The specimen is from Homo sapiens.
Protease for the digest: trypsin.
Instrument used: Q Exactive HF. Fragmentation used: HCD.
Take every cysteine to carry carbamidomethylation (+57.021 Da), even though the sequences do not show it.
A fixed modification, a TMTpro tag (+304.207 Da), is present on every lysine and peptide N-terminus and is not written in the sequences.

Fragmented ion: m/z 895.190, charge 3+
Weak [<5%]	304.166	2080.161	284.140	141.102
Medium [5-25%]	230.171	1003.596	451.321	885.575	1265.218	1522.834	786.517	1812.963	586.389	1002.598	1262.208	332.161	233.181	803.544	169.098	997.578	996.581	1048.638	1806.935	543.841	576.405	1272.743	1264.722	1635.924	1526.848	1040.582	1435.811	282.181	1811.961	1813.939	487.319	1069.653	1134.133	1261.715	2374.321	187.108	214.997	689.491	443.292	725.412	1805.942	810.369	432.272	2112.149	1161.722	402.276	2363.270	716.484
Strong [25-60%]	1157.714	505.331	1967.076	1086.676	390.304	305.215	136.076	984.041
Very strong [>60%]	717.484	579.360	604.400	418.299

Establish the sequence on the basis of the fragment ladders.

Precursor m/z = 895.190, charge = 3+, neutral mass = 2682.548 Da.

y ladder, read from the C-terminal end, beginning with water plus a proton (19.018):
y1 451.321: +432.303 = K(+304.21)
y 803.544: +352.223 = unidentified residues
y 1086.676: +283.132 = possibly P + W
y 1157.714: +71.038 = A
y 1272.743: +115.029 = D
y 1435.811: +163.068 = Y
y 1522.834: +87.023 = S
y 1635.924: +113.090 = L/I
y 1967.076: +331.152 = unidentified residues
y 2080.161: +113.085 = L/I
From the end of the y ladder to the whole peptide (MH+): 603.39 = unidentified residues

b-ion ladder, read starting at the N-terminus, from a single proton (1.007):
b1 418.299: +417.292 = L/I with the terminal +304.21
b2 505.331: +87.032 = S
b3 604.400: +99.069 = V
b4 717.484: +113.084 = L/I
b6 885.575: +168.091 = possibly A + P
b7 1048.638: +163.063 = Y
b8 1161.722: +113.084 = L/I
b 1526.848: +365.126 = unidentified residues

What the steps support is LSVL{168.091}YLSYDA{283.132}{352.223}K; they leave the rest open. Read L as L or I.

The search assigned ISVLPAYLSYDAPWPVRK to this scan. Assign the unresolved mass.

- PA: calculated 168.090, observed 168.091
- PW: calculated 283.132, observed 283.132
- PVR: calculated 352.222, observed 352.223
Total: 2682.539 Da calculated, 2682.548 Da from the precursor.

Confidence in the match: 99%
Fragment ions:
- immonium Y, 136.076
- internal PA-CO, 141.102
- internal PA, 169.098
- internal SV, 187.108
- internal LPA, 282.181
- internal PW, 284.140
- tag ion, 305.215
- internal PAY, 332.161
- a1, 390.304
- y4²⁺, 402.276
- b1, 418.299
- y1, 451.321
- b2-H2O, 487.319
- b2, 505.331
- y6²⁺, 543.841
- a3, 576.405
- y7²⁺, 579.360
- b3-H2O, 586.389
- b3, 604.400
- a4, 689.491
- b4, 717.484
- y4-NH3, 786.517
- y4, 803.544
- b6, 885.575
- y14²⁺, 984.041
- y15²⁺, 1040.582
- b7, 1048.638
- y6-NH3, 1069.653
- y6, 1086.676
- y7, 1157.714
- b8, 1161.722
- y8, 1272.743
- y9, 1435.811
- y10, 1522.834
- b11, 1526.848
- y11, 1635.924
- y14, 1967.076
- y15, 2080.161